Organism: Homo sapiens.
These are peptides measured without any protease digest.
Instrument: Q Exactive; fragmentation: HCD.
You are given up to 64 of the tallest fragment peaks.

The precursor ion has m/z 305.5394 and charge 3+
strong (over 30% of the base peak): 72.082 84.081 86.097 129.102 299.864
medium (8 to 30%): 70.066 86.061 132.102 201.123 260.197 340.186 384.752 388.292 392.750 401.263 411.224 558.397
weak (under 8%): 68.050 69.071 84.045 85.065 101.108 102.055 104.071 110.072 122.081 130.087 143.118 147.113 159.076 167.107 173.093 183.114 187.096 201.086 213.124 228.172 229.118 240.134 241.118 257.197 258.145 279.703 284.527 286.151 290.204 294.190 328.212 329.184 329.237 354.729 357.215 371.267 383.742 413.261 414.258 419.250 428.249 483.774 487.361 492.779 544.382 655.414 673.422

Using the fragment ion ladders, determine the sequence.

The precursor appears at m/z 305.5394 with charge 3+; its neutral mass is 913.596 Da.

Take water plus a proton (19.018) as the start and read the y series from the C-terminus:
y1 132.102: +113.084 = L/I
y2 260.197: +128.095 = K
y3 388.292: +128.095 = K
y4 487.361: +99.069 = V
y5 558.397: +71.036 = A
Gap from the last y ion to MH+: 356.21 = unidentified residues

Beginning at a proton (1.007), read the b ions from the N-terminus:
b2 258.145: +257.138 = a gap that fits E + K, or R + T (order open)
b3 357.215: +99.070 = V
b4 428.249: +71.034 = A
b6 655.414: +227.165 = a gap that fits K + V (order open)
What is left from the last b ion to MH+ less water: 241.18 = a gap that fits K + L/I (order open)

From these steps alone: [257.138]VAVKKL. L is written for L/I.

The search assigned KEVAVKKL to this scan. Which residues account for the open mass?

- KE: calculated 257.138, observed 257.138
Its calculated mass is 913.596 Da, and the precursor gives 913.596.

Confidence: firm, 99%
What each peak is: 72.082: immonium V | 84.045: immonium E-H2O | 84.081: immonium K-NH3 | 86.097: immonium L/I | 101.108: a1 | 102.055: immonium E | 132.102: y1 | 201.123: int. EV-CO | 228.172: int. VK | 229.118: int. EV | 240.134: b2-H2O | 241.118: b2-NH3 | 257.197: int. KK | 258.145: b2 | 260.197: y2 | 279.703: y5++ | 299.864: precursor-NH3+++ | 328.212: b6++ | 329.237: y6++ | 340.186: b3-NH3 | 357.215: b3 | 371.267: y3-NH3 | 383.742: b7-NH3++ | 384.752: y7-H2O++ | 388.292: y3 | 411.224: b4-NH3 | 428.249: b4 | 487.361: y4 | 558.397: y5 | 655.414: b6